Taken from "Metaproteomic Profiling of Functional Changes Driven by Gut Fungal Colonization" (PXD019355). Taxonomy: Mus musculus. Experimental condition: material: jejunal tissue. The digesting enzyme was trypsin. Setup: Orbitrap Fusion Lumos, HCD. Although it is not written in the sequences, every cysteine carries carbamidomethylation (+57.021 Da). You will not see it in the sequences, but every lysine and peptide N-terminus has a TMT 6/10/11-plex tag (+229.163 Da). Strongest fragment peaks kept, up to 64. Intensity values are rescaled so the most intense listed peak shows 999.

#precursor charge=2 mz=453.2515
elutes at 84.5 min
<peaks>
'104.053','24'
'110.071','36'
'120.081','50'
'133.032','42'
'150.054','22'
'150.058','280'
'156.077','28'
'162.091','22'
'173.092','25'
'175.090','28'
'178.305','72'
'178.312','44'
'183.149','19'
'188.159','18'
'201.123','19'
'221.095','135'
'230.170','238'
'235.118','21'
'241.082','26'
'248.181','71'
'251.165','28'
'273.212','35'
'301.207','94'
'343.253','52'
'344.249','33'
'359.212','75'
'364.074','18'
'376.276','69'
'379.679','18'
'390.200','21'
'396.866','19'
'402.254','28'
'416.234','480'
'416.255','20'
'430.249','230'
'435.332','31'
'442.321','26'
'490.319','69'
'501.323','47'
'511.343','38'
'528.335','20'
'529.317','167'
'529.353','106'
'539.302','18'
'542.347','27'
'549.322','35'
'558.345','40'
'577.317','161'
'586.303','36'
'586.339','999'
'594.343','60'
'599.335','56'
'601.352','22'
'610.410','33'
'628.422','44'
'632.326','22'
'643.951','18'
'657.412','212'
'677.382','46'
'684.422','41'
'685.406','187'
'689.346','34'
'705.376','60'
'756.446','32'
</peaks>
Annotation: y1 +M 150.06, y2 +A 221.10, b1 +A 301.21, b2 +D 416.23, b3 +I 529.32, b4 +G 586.34, b5 +V 685.41, b6 +A 756.45, a1 273.21, a3 501.32, a4 558.35, a5 657.41, M immonium 104.05, tag ion 230.17
Peptide: ADIGVAM
How sure: 0.98
PTMs: only the fixed ones
Formula: C36[13C]4H69N8[15N]O12S
Precursor error: -0.7 ppm
Matched intensity: 58%
Cleavages seen: 6 of 6
Observed mass: 904.488 Da
Order taken from the database: none